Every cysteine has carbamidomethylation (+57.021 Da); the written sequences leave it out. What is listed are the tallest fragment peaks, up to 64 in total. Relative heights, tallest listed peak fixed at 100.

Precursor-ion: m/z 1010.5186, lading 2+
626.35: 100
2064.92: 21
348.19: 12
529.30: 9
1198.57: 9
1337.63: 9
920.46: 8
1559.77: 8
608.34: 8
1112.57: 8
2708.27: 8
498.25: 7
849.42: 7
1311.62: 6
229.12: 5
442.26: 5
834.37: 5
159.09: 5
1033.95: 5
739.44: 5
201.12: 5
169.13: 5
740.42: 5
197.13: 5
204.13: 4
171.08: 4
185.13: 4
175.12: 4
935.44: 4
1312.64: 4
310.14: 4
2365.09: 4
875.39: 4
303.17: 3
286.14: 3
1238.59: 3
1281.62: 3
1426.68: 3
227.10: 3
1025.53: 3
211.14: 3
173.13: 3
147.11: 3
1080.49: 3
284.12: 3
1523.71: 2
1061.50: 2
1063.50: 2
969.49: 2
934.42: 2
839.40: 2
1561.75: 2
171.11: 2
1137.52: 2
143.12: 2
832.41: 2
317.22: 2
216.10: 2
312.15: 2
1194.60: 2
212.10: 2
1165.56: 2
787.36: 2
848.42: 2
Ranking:
1) ALYLSDNDFEILPPDIGK (99%)
Formula: C93H142N20O30 | Matched intensity: 48% | Backbone bonds with an ion: 9 of 17 | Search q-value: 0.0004 | Stretches of unproven order: A1-L2, S5-I11, P14-D15
Annotation:
143.12	int. IG-CO
147.11	y1
171.11	int. IG
173.13	int. LS-CO
185.13	b2
201.12	int. LS
204.13	y2
211.14	int. LP
229.12	int. DI
286.14	int. DIG
310.14	int. PPD
317.22	y3
348.19	b3
529.30	y5
608.34	y6-H2O
626.35	y6
739.44	y7
1559.77	y14

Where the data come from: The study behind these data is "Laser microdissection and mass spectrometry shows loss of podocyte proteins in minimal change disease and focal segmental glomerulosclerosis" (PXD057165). Organism(s): Homo sapiens. Experimental condition: material: kidney glomeruli (laser-microdissected, FFPE biopsy); clinical group: membranous nephropathy. Enzyme: trypsin. Instrument used: Q Exactive.